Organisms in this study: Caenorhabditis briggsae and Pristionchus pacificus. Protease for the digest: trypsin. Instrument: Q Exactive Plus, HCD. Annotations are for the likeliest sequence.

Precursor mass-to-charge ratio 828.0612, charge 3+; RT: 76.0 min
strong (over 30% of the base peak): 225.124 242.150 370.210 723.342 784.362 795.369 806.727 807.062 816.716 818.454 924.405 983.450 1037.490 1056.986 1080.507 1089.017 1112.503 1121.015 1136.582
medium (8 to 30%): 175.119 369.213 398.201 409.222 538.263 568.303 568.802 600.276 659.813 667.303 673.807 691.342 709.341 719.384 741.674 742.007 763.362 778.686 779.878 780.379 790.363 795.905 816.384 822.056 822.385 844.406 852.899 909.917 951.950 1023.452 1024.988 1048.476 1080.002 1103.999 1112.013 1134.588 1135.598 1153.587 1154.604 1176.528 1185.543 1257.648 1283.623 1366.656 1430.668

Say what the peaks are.
- y1, 175.119
- y3, 409.222
- y4, 538.263
- y5, 667.303
- y6, 795.369
- y7, 924.405
- y8, 1037.490
- y10, 1283.623
- y11, 1430.668
- y12^2, 784.362
- y13^2, 852.899
- y14^2, 909.917
- y15^2, 983.450
- y16^2, 1056.986
- y17^2, 1121.015
- y18^3, 790.363
- b2, 242.150
- b3, 370.210
- b9^2, 600.276
- b10^2, 673.807
- b11^2, 723.342
- b12^2, 779.878
- b13^2, 844.406
- y11-64, 1366.656
- y16-64^2, 1024.988
- y16-17^2, 1048.476
- y17-64^2, 1089.017
- y17-18^2, 1112.013
- y17-17^2, 1112.503
- y18-17^2, 1176.528
- b2-17, 225.124
- prec-64^3, 806.727
- prec-18^3, 822.056
- prec-17^3, 822.385
- b12^2+i, 780.379
- prec-64^3+i, 807.062

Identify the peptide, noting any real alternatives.
LQQFFNHHM[+15.9949]FVLEQEEYAR [0.99]